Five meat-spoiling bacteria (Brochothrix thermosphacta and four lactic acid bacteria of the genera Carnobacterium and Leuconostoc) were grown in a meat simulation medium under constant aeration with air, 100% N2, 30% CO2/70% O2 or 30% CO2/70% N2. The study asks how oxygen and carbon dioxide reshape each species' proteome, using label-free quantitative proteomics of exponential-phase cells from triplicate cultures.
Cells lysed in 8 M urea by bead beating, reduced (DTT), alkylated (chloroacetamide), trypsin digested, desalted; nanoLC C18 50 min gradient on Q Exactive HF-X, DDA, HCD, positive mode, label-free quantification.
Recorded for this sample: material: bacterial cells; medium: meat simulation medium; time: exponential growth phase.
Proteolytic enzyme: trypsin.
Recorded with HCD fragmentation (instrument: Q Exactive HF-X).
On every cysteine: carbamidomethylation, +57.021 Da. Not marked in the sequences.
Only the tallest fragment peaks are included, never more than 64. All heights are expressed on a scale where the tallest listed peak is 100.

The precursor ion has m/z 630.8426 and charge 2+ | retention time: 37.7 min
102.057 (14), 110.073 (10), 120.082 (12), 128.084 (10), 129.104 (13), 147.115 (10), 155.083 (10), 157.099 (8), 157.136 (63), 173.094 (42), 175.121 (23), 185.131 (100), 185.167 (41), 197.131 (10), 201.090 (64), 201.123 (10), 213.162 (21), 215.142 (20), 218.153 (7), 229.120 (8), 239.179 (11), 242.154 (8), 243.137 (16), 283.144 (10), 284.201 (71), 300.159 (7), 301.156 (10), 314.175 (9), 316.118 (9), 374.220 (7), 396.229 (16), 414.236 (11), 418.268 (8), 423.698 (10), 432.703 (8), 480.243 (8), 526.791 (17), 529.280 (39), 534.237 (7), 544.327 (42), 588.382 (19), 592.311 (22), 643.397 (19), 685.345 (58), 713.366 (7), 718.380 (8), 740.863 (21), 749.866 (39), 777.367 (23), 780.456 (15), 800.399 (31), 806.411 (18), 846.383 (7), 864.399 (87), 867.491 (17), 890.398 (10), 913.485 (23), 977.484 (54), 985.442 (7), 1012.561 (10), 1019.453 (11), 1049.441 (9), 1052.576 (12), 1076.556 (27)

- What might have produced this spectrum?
  #1 AIVLSM[Oxidation]TPQER, probability 99%

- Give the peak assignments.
  y1 +R at 175.121, y4 +PQE at 529.280, y6 +M[Oxidation]T at 777.367, y7 +S at 864.399, y7^2 at 432.703, y8 +L at 977.484, y9 +V at 1076.556, b2 +AI at 185.131, b3 +V at 284.201, y6-CH4SO at 713.366, y7-CH4SO at 800.399, y7-H2O at 846.383, y7-H2O^2 at 423.698, y8-CH4SO at 913.485, y8-H2O^2 at 480.243, y9-CH4SO at 1012.561, a2 at 157.136, Imm-E at 102.057

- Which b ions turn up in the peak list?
  b2 and b3.

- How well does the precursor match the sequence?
  m/z calculated: 630.8345. Resulting error: +12.9 ppm.

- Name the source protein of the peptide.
  Signal recognition particle protein (ffh, A0AAW9K3P2, Carnobacterium maltaromaticum), residues 378 to 388.

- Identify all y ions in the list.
  y1, y4, y6, y7, y8 and y9.